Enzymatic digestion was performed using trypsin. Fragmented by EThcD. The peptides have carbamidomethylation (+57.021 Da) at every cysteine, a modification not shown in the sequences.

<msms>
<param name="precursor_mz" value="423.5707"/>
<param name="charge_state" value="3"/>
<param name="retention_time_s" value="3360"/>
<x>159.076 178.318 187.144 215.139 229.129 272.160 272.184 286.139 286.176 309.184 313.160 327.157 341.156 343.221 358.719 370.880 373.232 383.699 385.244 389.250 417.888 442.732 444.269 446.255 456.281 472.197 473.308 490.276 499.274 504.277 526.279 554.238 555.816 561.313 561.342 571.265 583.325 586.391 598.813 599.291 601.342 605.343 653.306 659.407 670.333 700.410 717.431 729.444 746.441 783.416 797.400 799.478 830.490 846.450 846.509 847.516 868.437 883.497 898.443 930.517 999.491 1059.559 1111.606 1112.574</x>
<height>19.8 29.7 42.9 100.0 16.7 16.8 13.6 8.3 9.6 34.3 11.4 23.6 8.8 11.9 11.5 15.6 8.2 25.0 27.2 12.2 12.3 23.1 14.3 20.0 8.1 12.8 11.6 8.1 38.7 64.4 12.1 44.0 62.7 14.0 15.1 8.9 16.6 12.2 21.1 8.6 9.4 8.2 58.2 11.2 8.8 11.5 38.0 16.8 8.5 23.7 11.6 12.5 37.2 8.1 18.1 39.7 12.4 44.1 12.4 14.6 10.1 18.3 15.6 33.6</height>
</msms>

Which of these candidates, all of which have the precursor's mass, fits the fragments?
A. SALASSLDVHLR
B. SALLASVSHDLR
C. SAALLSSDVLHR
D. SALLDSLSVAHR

SALLASVSHDLR, choice B.

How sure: 99%
Fragment assignments:
ion	m/z
b2	159.076
b3	272.160
z2	272.184
y10^3+	370.880
b4	385.244
y8^2+	442.732
b5	456.281
c5	473.308
y9^2+	499.274
y10^2+	555.816
z11^2+	583.325
c7	659.407
c8	746.441
z7	797.400
z8	868.437
c9	883.497
c11	1111.606
Likely also present: GHEMVVIDTLR/3 at m/z 423.89, with y3 389.250, y4 504.277, b5 554.238, b6 653.306